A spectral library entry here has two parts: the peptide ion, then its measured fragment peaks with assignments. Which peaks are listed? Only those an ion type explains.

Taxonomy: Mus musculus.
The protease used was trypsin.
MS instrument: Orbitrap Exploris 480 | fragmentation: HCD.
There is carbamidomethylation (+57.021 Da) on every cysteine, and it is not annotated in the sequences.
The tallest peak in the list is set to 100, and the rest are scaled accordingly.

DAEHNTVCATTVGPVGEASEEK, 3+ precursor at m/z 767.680
110.071  18 "imm. H"
127.086  12 "int(GP-28)"
129.102  14 "y1-18"
133.043  25 "imm. C(cam)"
147.112  11 "y1"
155.081  21 "int(GP)"
173.128  20 "int(TV-28)"
201.123  14 "int(TV)"
258.145  12 "y2-18"
276.156  10 "y2"
453.170  11 "b4"
464.183  14 "b8^2"
473.229  22 "y9^2"
492.230  19 "y4"
499.702  10 "b9^2"
501.741  9 "y10^2"
541.218  9 "b10-18^2"
563.266  22 "y5"
567.209  12 "b5"
591.744  27 "b11-18^2"
650.251  10 "b6-18"
668.261  22 "b6"
692.313  11 "y6"
749.326  96 "y7"
848.400  20 "y8"
927.362  26 "b8"
945.451  71 "y9"
998.398  26 "b9"
1002.473  100 "y10"
1081.437  18 "b10-18"
1101.542  20 "y11"
1182.484  19 "b11-18"
1202.588  8 "y12"
Reliability: very strong

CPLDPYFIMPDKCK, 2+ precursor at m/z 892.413
120.081  10 "imm. F"
129.102  100 "y1-18"
133.043  16 "a1"
136.075  16 "imm. Y"
147.113  12 "y1"
230.095  11 "a2"
258.087  14 "b2"
307.144  20 "y2"
326.171  29 "int(PLD)"
341.182  17 "int(PDK)"
371.174  56 "b3"
408.191  18 "int(PYF)"
435.239  15 "y3"
486.199  65 "b4"
521.279  14 "int(PYFI)"
629.310  9 "y5-18"
647.317  76 "y5"
760.341  13 "y6-18"
761.330  11 "y6-17"
778.359  32 "y6"
1006.460  9 "b8"
1038.509  20 "y8"
1298.624  70 "y10"
1413.668  17 "y11"
Reliability: very strong

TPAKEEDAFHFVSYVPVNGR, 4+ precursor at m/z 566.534
110.071  23 "imm. H"
120.081  9 "imm. F"
136.075  28 "imm. Y"
158.092  2 "y1-17"
169.097  2 "int(PA)"
169.133  14 "int(VP-28)"
171.113  5 "a2"
175.119  7 "y1"
197.128  5 "int(VP)"
199.108  6 "b2"
232.140  3 "y2"
270.145  4 "b3"
271.656  33 "y5^2"
285.134  3 "int(FH)"
297.192  2 "int(PAK)"
329.156  5 "y3-17"
346.183  22 "y3"
398.240  3 "b4"
445.251  22 "y4"
525.281  5 "y5-17"
527.278  2 "b5"
542.304  100 "y5"
554.755  3 "b10-18^2"
563.761  26 "b10^2"
628.286  2 "b11-18^2"
637.295  20 "b11^2"
686.828  9 "b12^2"
721.339  28 "b13-18^2"
730.345  10 "b13^2"
771.351  3 "b7"
802.868  4 "b14-18^2"
811.877  3 "b14^2"
842.387  2 "b8"
989.457  10 "b9"
1126.511  3 "b10"
Reliability: very strong

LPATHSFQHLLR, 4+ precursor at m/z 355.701
110.071  100 "imm. H"
120.081  50 "imm. F"
175.119  34 "y1"
183.150  9 "a2"
211.144  8 "b2"
288.204  15 "y2"
401.288  9 "y3"
538.345  11 "y4"
900.508  12 "y7"
Reliability: very strong